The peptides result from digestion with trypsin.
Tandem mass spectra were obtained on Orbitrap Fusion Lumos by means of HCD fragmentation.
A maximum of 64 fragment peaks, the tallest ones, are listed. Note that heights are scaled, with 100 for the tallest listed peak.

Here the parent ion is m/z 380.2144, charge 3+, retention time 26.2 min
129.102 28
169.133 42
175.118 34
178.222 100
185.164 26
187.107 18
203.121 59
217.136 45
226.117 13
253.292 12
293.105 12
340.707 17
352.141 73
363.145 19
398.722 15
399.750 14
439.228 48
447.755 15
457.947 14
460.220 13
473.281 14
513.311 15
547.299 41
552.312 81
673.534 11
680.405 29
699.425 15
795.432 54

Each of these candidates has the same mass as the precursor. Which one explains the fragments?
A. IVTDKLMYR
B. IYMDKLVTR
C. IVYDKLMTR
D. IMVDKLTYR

It is D, IMVDKLTYR.

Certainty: confident, 99%
Fragment matches: y1 +R (175.12) | y3 +TY (439.23) | y4 +L (552.31) | y5 +K (680.41) | y5 2+ (340.71) | y6 +D (795.43) | y7 2+ +V (447.76) | a2 (217.14)